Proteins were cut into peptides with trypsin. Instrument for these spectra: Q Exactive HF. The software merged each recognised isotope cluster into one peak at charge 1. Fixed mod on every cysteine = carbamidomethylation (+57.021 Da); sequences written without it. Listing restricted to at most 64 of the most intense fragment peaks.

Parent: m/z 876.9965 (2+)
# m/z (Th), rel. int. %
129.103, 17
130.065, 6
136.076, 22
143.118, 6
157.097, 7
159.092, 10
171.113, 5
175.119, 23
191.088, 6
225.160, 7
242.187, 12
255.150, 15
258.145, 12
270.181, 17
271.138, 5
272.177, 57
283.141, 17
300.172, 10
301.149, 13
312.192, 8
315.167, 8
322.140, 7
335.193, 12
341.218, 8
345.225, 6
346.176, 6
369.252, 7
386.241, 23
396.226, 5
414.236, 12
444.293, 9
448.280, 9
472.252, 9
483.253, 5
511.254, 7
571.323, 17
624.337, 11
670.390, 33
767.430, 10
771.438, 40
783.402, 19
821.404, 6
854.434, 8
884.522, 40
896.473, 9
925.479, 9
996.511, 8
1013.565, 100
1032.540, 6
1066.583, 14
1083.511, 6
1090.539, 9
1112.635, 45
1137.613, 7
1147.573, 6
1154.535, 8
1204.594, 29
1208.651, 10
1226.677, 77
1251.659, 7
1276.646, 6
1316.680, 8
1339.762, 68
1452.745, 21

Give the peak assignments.
175.12 y1 +R, 345.23 y3 +AV, 444.29 y4 +V, 670.39 y6 +PE, 771.44 y7 +T, 884.52 y8 +I, 1013.57 y9 +E, 1112.64 y10 +V, 1226.68 y11 +N, 1339.76 y12 +L, 157.10 b2 +GV, 301.15 b4 +SG, 414.24 b5 +I, 283.14 b4-18, 396.23 b5-18, 624.34 b7-17, 1066.58 b11-17, 129.10 a2, 386.24 a5, 143.12 int(GI-28), 171.11 int(GI), 258.15 int(SGI), 270.18 int(VAV), 312.19 int(ITP), 341.22 int(ILN)

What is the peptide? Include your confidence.
GVSGILNVEITPEVAVR 99%

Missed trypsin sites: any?
No site was missed.

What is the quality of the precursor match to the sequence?
Using the theoretical m/z of 876.9964, one obtains an error of +0.2 ppm.

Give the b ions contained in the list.
b2, b4 and b5.

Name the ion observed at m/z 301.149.
That peak, m/z 301.149, is b4: the first 4 residues (GVSG), charge 1+.